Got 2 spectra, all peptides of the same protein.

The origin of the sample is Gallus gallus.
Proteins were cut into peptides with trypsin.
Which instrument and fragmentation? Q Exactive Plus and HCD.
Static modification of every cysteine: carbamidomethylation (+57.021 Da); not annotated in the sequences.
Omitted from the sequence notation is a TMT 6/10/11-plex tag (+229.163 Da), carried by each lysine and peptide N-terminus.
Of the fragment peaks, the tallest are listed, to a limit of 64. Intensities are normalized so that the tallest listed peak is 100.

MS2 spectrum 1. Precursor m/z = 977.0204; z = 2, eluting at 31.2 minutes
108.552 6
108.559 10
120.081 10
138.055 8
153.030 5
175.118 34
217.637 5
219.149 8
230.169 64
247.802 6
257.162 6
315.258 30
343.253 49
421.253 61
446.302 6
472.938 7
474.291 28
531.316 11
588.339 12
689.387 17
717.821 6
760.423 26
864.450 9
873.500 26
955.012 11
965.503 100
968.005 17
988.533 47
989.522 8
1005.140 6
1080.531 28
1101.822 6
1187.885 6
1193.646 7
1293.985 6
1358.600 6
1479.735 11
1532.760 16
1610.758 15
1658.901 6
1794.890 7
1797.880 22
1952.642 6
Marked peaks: {"y1": 175.118, "y3": 421.253, "y8": 864.450, "y9": 965.503, "y10": 1080.531, "y15": 1479.735, "y16": 1610.758, "b1": 343.253, "b2": 474.291, "b3": 531.316, "b4": 588.339, "b5": 689.387, "b6": 760.423, "b7": 873.500, "b8": 988.533, "b14": 1532.760, "y2-17": 257.162, "a1": 315.258, "a2": 446.302, "parent-18^2+": 968.005, "imm. F": 120.081, "cleaved tag": 230.169}
Peptide: LMGGTALN[+0.9840]TGSALDFVR, high, 99%

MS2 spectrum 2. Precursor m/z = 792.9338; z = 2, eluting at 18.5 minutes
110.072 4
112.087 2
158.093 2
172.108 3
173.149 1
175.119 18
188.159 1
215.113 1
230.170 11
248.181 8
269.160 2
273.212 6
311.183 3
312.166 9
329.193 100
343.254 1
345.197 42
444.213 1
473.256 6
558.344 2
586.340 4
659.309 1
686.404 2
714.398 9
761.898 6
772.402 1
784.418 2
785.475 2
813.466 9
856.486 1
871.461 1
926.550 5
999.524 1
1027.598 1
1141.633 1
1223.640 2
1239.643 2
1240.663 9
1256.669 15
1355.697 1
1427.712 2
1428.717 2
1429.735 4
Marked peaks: {"y1": 175.119, "y3": 329.193, "y6": 659.309, "y8": 871.461, "y9": 999.524, "y11": 1240.663, "b1": 345.197, "b2": 473.256, "b3": 586.340, "b4": 714.398, "b5": 813.466, "b6": 926.550, "b7": 1027.598, "b8": 1141.633, "b9": 1256.669, "y1-17": 158.093, "y2-17": 215.113, "y3-18": 311.183, "y3-17": 312.166, "y11-17": 1223.640, "b9-17": 1239.643, "a3": 558.344, "a4": 686.404, "a5": 785.475, "parent-17^2+": 784.418, "imm. R-17": 112.087, "cleaved tag": 230.170}
Peptide: N[+0.9840]QLQVITNDPGR, high, 99%

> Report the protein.
Collagen alpha-3(VI) chain (COL6A3, P15989).